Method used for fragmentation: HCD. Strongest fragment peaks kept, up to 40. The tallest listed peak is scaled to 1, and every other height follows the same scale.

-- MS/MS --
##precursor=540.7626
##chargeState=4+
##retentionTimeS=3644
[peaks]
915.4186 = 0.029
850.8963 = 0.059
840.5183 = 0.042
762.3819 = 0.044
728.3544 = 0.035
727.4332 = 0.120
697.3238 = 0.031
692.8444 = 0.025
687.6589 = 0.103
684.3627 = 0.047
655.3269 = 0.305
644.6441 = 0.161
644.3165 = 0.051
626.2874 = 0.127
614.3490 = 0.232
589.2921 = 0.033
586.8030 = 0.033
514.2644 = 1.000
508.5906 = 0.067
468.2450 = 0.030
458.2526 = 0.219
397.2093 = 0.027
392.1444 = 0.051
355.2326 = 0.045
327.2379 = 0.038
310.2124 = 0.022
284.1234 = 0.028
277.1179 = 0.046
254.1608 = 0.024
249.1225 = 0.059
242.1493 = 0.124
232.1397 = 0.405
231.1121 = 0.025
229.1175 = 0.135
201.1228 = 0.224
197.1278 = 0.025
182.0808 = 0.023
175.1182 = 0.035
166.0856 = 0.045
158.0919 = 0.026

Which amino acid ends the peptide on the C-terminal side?
R, arginine.

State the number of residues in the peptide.
Peptide length = 19 residues.

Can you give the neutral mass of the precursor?
(m/z − 1.00728) × 4 = 2159.021 Da.

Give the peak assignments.
y1-NH3 at 158.0919; y1 at 175.1182; a2 at 201.1228; b2 at 229.1175; y2 at 232.1397; int(EF-CO) at 249.1225; int(PR) at 254.1608; int(EF) at 277.1179; int(FED) at 392.1444; y8^2 at 458.2526; y14^3 at 514.2644; y11^2 at 586.8030; y5 at 589.2921; int(PRDAAD) at 626.2874; y12^2 at 644.3165; y17^3 at 644.6441; y18^3 at 687.6589; y14-NH3^2 at 762.3819; b15^2 at 850.8963

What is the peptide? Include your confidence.
VEFEDPRDAADAVRELDGR (confidence 99%)

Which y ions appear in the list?
y1, y2, y5, y8, y11, y12, y14, y17 and y18.